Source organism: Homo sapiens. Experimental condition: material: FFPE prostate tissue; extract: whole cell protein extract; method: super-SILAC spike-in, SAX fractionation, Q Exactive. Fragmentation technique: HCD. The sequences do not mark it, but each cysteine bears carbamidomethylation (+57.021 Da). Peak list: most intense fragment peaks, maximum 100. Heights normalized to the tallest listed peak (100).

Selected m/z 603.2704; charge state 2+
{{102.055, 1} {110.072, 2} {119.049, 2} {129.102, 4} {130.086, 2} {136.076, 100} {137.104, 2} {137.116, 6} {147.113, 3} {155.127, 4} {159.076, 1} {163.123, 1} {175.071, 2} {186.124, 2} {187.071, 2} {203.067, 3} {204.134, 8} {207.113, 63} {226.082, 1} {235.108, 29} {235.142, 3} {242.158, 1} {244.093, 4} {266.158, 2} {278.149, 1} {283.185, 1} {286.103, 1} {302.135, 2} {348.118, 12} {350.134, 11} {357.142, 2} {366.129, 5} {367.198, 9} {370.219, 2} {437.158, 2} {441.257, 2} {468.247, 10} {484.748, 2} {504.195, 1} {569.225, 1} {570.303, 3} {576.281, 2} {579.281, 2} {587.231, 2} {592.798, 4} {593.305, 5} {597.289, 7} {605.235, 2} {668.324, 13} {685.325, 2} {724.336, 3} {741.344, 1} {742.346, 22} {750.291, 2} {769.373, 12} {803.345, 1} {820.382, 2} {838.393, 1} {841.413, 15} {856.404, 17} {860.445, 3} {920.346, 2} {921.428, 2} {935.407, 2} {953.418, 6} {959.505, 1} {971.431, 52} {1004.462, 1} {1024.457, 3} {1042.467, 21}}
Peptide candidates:
1) YADSTAETYGK - almost certain, 99%
Elemental formula: C52H76N12O21
Monoisotopic mass: 1204.5248 Da
Share of listed intensity explained: 74%
Bond coverage: 10 of 10
Protein: Myotonin-protein kinase (DMPK, Q09013)
Taxon: Homo sapiens
Measured neutral mass: 1204.526 Da
Residues whose order the peaks leave open: none
Peaks accounted for: y_1 147.113, y_2 204.134, y_3 367.198, y_4 468.247, y_5 597.289, y_6 668.324, y_7 769.373, y_8 856.404, y_9 971.431, y_10 1042.467, b_2 235.108, b_3 350.134, y_1-H2O 129.102, y_1-NH3 130.086, y_2-H2O 186.124, y_5-H2O 579.281, y_8-H2O 838.393, y_9-H2O 953.418, y_10-H2O 1024.457, a_2 207.113, internal-AD-CO 159.076, internal-DS-CO 175.071, internal-AD 187.071, internal-DS 203.067, internal-TAE 302.135, E immonium 102.055, Y immonium 136.076